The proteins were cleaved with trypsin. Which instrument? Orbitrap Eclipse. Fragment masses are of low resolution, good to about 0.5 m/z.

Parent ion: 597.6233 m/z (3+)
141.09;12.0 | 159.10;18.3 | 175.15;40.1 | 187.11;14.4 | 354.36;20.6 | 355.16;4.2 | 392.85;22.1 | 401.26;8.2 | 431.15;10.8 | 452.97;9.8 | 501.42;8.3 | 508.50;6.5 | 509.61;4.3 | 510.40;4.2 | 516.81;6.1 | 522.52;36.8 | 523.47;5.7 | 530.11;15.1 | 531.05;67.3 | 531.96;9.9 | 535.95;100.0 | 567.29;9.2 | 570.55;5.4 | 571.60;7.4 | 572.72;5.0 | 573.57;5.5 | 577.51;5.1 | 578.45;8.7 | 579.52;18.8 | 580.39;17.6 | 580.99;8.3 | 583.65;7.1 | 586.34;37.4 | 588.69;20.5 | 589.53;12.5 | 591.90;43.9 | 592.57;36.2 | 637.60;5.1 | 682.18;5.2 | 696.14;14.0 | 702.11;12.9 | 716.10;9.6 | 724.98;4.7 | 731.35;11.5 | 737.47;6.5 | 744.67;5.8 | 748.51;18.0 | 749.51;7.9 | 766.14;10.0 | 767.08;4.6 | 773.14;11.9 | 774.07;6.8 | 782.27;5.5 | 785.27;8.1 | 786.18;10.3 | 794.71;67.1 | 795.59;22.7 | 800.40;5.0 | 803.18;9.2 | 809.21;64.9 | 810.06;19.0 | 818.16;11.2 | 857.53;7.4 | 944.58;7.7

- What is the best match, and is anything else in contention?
  GEGGAEDDRRPLHPER [0.99]

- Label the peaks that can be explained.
  - 175.15: y1
- 401.26: y3
- 748.51: y6
- 452.97: y7++
- 531.05: y8++
- 588.69: y9++
- 392.85: y9+++
- 431.15: y10+++
- 516.81: y13+++
- 803.18: y14++
- 535.95: y14+++
- 187.11: b2
- 501.42: b6
- 731.35: b8
- 522.52: b10++
- 696.14: b13++
- 744.67: b14++
- 809.21: b15++
- 579.52: y9-H2O++
- 159.10: a2
- 354.36: y8+++ or b5-H2O
- 591.90: precursor-H2O+++
- 749.51: y6 M+1

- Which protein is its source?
  Dense granule protein 6 (GRA6, Q27003), residues 209 to 224; number of other genes with the same peptide: 2.